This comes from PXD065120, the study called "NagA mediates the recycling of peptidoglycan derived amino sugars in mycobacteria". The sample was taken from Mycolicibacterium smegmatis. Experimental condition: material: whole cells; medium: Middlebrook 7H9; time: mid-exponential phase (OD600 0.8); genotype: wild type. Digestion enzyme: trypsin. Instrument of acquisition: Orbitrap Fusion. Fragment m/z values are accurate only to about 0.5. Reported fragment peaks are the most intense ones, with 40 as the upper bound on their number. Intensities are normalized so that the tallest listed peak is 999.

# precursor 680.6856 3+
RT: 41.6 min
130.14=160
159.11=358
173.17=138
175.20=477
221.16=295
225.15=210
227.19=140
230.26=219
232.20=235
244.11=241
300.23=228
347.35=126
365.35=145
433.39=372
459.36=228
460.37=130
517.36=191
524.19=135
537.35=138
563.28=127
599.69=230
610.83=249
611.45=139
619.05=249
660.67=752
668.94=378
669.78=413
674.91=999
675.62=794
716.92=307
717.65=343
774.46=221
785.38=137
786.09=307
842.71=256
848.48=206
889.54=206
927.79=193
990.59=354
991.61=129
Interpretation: WGLNHLVFHAPGHDQRR
Confidence in the match: 99%
Elemental formula: C92H134N32O22; Monoisotopic mass: 2039.0350 Da; Precursor mass error: -0.0 ppm; Bond coverage: 11 of 16; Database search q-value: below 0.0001; From protein: F420-dependent glucose-6-phosphate dehydrogenase (fgd, A0QQJ4); Residues: 303-319; Neutral mass: 2039.035 Da; Order taken from the database: H9-A10, P11-D14, Q15-R16
Peak annotations:
y1: 175.20
y3: 459.36
y3^2: 230.26
y7^2: 433.39
y9^2: 537.35
y10^2: 610.83
y11^2: 660.67
y12^2: 716.92
y13^2: 785.38
y13^3: 524.19
y14^2: 842.71
y16^2: 927.79
y16^3: 619.05
b2: 244.11
y7-NH3: 848.48
p-H2O^3: 674.91
W immonium: 159.11